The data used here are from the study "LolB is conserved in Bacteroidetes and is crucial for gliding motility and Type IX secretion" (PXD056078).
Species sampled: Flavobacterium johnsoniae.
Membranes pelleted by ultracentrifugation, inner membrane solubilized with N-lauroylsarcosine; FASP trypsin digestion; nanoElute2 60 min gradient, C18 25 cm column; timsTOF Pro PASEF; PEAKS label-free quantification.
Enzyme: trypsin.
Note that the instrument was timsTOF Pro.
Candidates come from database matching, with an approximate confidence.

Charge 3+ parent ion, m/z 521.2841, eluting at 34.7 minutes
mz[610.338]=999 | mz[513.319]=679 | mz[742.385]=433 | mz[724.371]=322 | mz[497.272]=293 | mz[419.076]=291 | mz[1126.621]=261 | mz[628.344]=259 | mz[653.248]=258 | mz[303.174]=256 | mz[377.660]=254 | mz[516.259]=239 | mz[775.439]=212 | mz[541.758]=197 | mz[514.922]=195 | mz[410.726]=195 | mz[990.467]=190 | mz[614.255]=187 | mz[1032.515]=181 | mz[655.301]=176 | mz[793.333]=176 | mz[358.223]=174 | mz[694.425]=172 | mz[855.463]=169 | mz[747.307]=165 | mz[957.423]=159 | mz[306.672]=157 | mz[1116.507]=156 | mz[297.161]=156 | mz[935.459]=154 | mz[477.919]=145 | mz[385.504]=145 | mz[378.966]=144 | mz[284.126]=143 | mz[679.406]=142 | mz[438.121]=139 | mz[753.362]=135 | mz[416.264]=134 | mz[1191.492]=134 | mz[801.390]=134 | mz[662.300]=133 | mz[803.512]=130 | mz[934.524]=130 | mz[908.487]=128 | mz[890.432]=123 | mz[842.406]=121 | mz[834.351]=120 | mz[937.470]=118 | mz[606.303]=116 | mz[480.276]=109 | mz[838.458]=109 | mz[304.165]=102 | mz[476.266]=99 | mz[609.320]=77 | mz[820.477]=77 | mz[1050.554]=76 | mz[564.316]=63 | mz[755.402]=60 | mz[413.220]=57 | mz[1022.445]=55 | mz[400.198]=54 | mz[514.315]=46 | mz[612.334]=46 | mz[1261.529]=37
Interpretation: VYHPLPINDPLQR
Chance of being right: 0.99
Modifications: none | Molecular formula: C72H112N20O19 | Share of listed intensity explained: 36% | Bonds covered: 8 of 12 | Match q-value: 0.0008 | From protein: UDP-glucuronate decarboxylase (SAMN05444388_101909, A0A1M5HL88) | Neutral mass: 1560.830 Da
Marked peaks: y2 = 303.17; y3 = 416.26; y4 = 513.32; y5 = 628.34; y6 = 742.39; y7 = 855.46; b3 = 400.20; b5 = 610.34; b7 = 820.48; b8 = 934.52; y6-H2O = 724.37; y7-NH3 = 838.46; b9-NH3 = 1032.52; b9-H2O++ = 516.26